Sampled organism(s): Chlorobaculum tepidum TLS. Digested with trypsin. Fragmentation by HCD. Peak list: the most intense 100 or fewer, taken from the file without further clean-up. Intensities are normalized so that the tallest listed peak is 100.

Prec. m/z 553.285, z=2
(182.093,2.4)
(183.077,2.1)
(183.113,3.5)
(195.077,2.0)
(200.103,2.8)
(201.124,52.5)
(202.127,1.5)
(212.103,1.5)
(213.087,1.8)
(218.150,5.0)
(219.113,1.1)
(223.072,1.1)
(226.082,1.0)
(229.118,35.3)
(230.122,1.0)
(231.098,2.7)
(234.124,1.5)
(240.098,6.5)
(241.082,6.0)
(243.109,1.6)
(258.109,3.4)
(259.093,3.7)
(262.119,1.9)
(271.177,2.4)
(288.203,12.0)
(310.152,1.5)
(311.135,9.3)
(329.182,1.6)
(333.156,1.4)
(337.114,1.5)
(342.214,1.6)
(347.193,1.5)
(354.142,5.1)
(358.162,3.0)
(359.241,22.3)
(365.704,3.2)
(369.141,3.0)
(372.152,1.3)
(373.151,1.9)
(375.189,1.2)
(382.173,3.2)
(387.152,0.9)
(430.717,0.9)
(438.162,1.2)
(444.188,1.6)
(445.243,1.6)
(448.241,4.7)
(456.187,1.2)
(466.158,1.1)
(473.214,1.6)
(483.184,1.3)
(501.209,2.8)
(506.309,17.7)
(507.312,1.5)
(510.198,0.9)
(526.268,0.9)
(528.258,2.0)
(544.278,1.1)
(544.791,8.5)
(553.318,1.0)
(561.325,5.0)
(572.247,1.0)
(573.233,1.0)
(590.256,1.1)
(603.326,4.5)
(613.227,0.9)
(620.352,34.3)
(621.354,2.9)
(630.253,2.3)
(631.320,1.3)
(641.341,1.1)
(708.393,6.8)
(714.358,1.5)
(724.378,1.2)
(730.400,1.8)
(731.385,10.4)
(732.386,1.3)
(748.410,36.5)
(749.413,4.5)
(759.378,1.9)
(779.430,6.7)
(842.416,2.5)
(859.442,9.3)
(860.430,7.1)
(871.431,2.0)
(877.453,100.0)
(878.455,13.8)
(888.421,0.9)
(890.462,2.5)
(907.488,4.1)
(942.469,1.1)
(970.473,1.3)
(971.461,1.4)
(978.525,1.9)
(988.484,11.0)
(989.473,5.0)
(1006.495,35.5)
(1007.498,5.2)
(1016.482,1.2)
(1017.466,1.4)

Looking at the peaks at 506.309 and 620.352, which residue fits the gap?
The two peaks differ by 114.043; this matches asparagine (N), residue mass 114.043.

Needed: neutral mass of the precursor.
With 1.00728 as the proton mass, (m/z − 1.00728) × 2 = 1104.555 Da.

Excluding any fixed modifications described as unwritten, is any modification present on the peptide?
No, there is none to report.

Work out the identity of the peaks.
288.20 -> y2 +IR, 359.24 -> y3 +A, 506.31 -> y4 +F, 620.35 -> y5 +N, 748.41 -> y6 +Q, 877.45 -> y7 +E, 1006.50 -> y8 +E, 229.12 -> b2 +VE, 358.16 -> b3 +E, 271.18 -> y2-NH3, 342.21 -> y3-NH3, 603.33 -> y5-NH3, 731.39 -> y6-NH3, 859.44 -> y7-H2O, 860.43 -> y7-NH3, 430.72 -> y7-NH3^2, 988.48 -> y8-H2O, 989.47 -> y8-NH3, 201.12 -> a2, 544.28 -> precursor-H2O^2, 219.11 -> int FA, 231.10 -> int EE-CO, 234.12 -> int NF-CO, 240.10 -> int EQ-H2O, 241.08 -> int EE-H2O, 243.11 -> int QN, 258.11 -> int EQ, 259.09 -> int EE, 262.12 -> int NF, 333.16 -> int NFA, 354.14 -> int EQN-H2O, 369.14 -> int EEQ-H2O, 372.15 -> int EQN, 387.15 -> int EEQ, 202.13 -> a2 iso1, 230.12 -> b2 iso1, 507.31 -> y4 iso1, 621.35 -> y5 iso1, 732.39 -> y6-NH3 iso1, 749.41 -> y6 iso1, 878.46 -> y7 iso1, 1007.50 -> y8 iso1

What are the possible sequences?
VEEQNFAIR
Posterior probability: 99%
Competing matches: none found

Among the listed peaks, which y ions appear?
y2, y3, y4, y5, y6, y7 and y8.

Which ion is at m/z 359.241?
The peak at m/z 359.241 is the ion y3, which here means the last 3 residues (AIR), charge 1+.

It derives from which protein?
Protein translocase subunit SecA (secA, Q8KD18), residues 755 to 763.